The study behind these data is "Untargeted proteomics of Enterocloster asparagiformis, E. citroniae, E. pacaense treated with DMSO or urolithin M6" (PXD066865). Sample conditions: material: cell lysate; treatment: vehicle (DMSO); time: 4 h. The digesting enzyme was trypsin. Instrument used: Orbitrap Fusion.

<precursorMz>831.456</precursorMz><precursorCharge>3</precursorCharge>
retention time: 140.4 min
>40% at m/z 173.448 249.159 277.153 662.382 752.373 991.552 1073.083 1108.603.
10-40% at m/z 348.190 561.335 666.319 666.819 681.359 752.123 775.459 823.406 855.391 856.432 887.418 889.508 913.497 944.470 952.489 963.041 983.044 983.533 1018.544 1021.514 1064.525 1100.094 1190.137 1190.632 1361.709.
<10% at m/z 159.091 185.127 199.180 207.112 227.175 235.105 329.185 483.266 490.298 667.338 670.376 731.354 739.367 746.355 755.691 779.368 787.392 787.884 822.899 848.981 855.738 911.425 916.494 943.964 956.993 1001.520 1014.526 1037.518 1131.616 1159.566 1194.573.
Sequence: LYAYGVERPLQAIENLTATTLR
Match probability: 99%
Next best: -
Monoisotopic mass: 2491.3435 Da; Matched intensity: 61%; Backbone bonds with an ion: 15 of 21; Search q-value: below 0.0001; Observed mass: 2491.346 Da
Fragment matches: 490.30 (y4), 561.34 (y5), 662.38 (y6), 775.46 (y7), 889.51 (y8), 1018.54 (y9), 1131.62 (y10), 848.98 (y15++), 913.50 (y16++), 963.04 (y17++), 991.55 (y18++), 1073.08 (y19++), 1108.60 (y20++), 1190.14 (y21++), 277.15 (b2), 348.19 (b3), 667.34 (b6), 952.49 (b8), 1361.71 (b12), 681.36 (b12++), 1001.52 (y9-NH3), 983.04 (y18-NH3++), 1100.09 (y20-NH3++), 249.16 (a2), 185.13 (int. AI), 207.11 (int. YA-CO), 235.11 (int. YA), 1190.63 (y21++ isotope)